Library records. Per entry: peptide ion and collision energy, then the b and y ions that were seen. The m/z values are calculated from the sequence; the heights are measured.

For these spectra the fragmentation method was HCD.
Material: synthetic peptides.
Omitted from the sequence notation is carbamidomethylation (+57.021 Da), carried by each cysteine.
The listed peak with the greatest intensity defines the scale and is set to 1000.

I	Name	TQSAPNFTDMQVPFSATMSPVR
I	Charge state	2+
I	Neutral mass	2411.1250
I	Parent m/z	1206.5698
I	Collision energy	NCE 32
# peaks
> 175.119;46 y1
> 230.114;114 b2
> 317.146;59 b3
> 371.240;61 y3
> 388.183;15 b4
> 458.272;63 y4
> 589.313;32 y5
> 690.360;82 y6
> 746.347;29 b7
> 761.397;46 y7
> 848.429;49 y8
> 995.498;26 y9
> 1012.982;39 y18^2
> 1092.551;1000 y10
> 1191.619;169 y11
> 1221.521;18 b11
> 1319.678;83 y12
> 1450.718;111 y13
> 1565.745;95 y14
> 1666.793;83 y15
> 1813.861;33 y16

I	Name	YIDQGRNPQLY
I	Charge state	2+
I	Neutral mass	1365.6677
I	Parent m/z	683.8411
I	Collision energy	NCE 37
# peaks
> 182.081;246 y1
> 277.155;359 b2
> 295.165;143 y2
> 392.182;164 b3
> 424.206;59 b7^2
> 472.733;49 b8^2
> 520.277;104 y4
> 733.363;238 b6
> 790.421;68 y6
> 847.406;767 b7
> 944.458;69 b8
> 975.501;576 y8
> 1072.517;384 b9
> 1090.528;1000 y9
> 1203.612;79 y10

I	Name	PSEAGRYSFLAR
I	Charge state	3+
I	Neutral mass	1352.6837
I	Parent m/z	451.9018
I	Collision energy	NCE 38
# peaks
> 175.119;546 y1
> 185.092;83 b2
> 246.156;62 y2
> 359.240;79 y3
> 456.756;13 y7^2
> 485.267;55 y8^2
> 506.309;91 y4
> 520.785;482 y9^2
> 585.307;266 y10^2
> 593.341;197 y5
> 628.823;1000 y11^2
> 756.404;298 y6

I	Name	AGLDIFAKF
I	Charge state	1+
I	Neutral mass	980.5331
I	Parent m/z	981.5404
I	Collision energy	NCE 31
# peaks
> 294.181;364 y2
> 357.177;1000 b4
> 365.218;174 y3
> 470.261;262 b5
> 512.287;291 y4
> 617.329;136 b6
> 625.371;122 y5
> 688.366;115 b7

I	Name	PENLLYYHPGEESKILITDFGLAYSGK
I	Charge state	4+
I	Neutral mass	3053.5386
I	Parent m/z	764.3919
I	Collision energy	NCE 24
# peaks
> 147.113;113 y1
> 204.134;145 y2
> 227.103;858 b2
> 291.166;223 y3
> 341.146;391 b3
> 454.230;604 y4
> 515.753;559 b8^2
> 525.267;266 y5
> 529.761;40 y10^2
> 567.314;207 b5
> 586.303;65 y11^2
> 590.961;213 b15^3
> 628.656;395 b16^3
> 638.351;174 y6
> 642.845;37 y12^2
> 643.339;42 y18^3
> 666.351;463 b17^3
> 675.690;531 y19^3
> 695.372;624 y7
> 699.387;30 y13^2
> 700.033;172 b18^3
> 721.376;90 y20^3
> 721.833;68 b12^2
> 730.377;169 b6
> 738.376;408 b19^3
> 775.730;114 y21^3
> 787.398;145 b20^3
> 806.406;135 b21^3
> 829.396;354 b14^2
> 830.085;253 y22^3
> 842.441;507 y8
> 844.100;39 b22^3
> 867.779;307 y23^3
> 871.472;65 y16^2
> 885.938;191 b15^2
> 893.440;182 b7
> 905.474;125 y24^3
> 942.481;149 b16^2
> 943.488;623 y25^3
> 957.468;519 y9
> 964.504;100 y18^2
> 986.503;186 y26^3
> 999.023;45 b17^2
> 1013.031;663 y19^2
> 1030.499;265 b8
> 1058.515;1000 y10
> 1081.560;83 y20^2
> 1171.599;376 y11
> 1244.623;74 y22^2
> 1284.683;159 y12
> 1301.165;46 y23^2

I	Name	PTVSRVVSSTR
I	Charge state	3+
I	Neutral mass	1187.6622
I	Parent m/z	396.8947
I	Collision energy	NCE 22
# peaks
> 175.119;9 y1
> 199.108;71 b2
> 225.619;2 y4^2
> 271.158;14 b5^2
> 276.167;1 y2
> 298.176;5 b3
> 320.692;20 b6^2
> 363.199;8 y3
> 370.227;28 b7^2
> 385.208;4 b4
> 402.738;6 y7^2
> 413.743;4 b8^2
> 446.254;105 y8^2
> 450.231;49 y4
> 457.259;1 b9^2
> 495.788;599 y9^2
> 507.783;2 b10^2
> 546.312;1000 y10^2
> 549.299;15 y5
> 640.378;7 b6
> 648.367;8 y6

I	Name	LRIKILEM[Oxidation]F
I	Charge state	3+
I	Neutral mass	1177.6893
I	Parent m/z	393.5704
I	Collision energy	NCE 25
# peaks
> 166.086;1000 y1
> 256.189;41 b4^2
> 270.192;55 b2
> 312.731;77 b5^2
> 313.122;26 y2
> 369.273;96 b6^2
> 383.277;41 b3
> 433.795;305 b7^2
> 507.312;302 b8^2
> 511.371;127 b4
> 624.456;35 b5

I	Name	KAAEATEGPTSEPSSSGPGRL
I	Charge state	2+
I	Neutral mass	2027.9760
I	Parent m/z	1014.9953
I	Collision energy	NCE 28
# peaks
> 200.139;39 b2
> 271.176;54 b3
> 400.219;140 b4
> 442.277;79 y4
> 471.256;208 b5
> 499.299;113 y5
> 572.304;185 b6
> 586.331;86 y6
> 673.363;88 y7
> 701.346;517 b7
> 758.368;275 b8
> 857.448;1000 y9
> 949.448;262 b20^2
> 950.948;65 y20^2
> 956.468;87 b10
> 986.490;143 y10
> 1043.500;80 b11
> 1073.522;144 y11
> 1172.543;372 b12
> 1271.623;256 y13
> 1328.644;429 y14
> 1457.687;67 y15
> 1558.734;74 y16

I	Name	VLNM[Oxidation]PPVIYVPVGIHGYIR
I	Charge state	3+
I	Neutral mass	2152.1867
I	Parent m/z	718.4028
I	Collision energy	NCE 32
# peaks
> 175.119;140 y1
> 213.160;138 b2
> 323.177;102 y5^2
> 327.203;260 b3
> 474.238;54 b4
> 506.290;296 y9^2
> 508.288;108 y4
> 645.347;63 y5
> 767.412;124 b7
> 791.959;101 y14^2
> 815.452;245 y7
> 840.485;890 y15^2
> 1011.573;1000 y9
> 1110.642;146 y10
> 1273.705;160 y11
> 1386.789;50 y12

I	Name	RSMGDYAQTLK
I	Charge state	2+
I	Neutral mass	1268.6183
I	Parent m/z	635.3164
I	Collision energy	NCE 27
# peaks
> 147.113;1000 y1
> 260.197;452 y2
> 361.245;208 y3
> 391.169;311 b7^2
> 455.198;182 b8^2
> 505.722;235 b9^2
> 547.229;508 b5
> 723.404;396 y6
> 781.330;382 b7
> 909.388;549 b8
> 1010.436;847 b9
> 1123.520;700 b10

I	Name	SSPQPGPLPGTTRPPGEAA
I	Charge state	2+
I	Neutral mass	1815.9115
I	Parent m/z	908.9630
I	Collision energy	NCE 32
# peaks
> 161.092;10 y2
> 175.071;9 b2
> 272.124;14 b3
> 400.183;57 b4
> 444.209;10 y5
> 497.235;12 b5
> 527.270;147 y11^2
> 541.262;115 y6
> 554.257;16 b6
> 583.812;7 y12^2
> 632.338;26 y13^2
> 660.849;20 y14^2
> 697.363;22 y7
> 709.375;669 y15^2
> 764.394;62 b8
> 764.399;62 b16^2
> 773.405;20 y16^2
> 798.410;49 y8
> 821.931;73 y17^2
> 861.446;6 b9
> 865.447;9 y18^2
> 899.458;28 y9
> 956.480;65 y10
> 1053.532;1000 y11
> 1166.616;37 y12
> 1263.669;167 y13
> 1276.664;25 b13
> 1320.691;119 y14
> 1373.717;7 b14
> 1417.743;695 y15
> 1545.802;22 y16

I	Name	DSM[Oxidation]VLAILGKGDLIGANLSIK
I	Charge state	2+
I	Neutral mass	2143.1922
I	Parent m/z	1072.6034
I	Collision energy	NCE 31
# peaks
> 147.113;143 y1
> 260.197;136 y2
> 347.229;311 y3
> 350.102;668 b3
> 449.170;705 b4
> 460.313;130 y4
> 562.254;484 b5
> 574.356;198 y5
> 633.291;1000 b6
> 645.393;76 y6
> 699.919;45 y14^2
> 702.414;389 y7
> 746.375;540 b7
> 756.461;81 y15^2
> 791.980;96 y16^2
> 815.499;135 y8
> 848.522;142 y17^2
> 859.459;204 b8
> 898.056;47 y18^2
> 916.481;45 b9
> 928.583;230 y9
> 1043.609;80 y10
> 1100.631;541 y11
> 1216.624;56 b12
> 1228.726;160 y12
> 1285.747;783 y13
> 1398.832;621 y14
> 1511.916;222 y15
> 1582.953;251 y16
> 1696.037;67 y17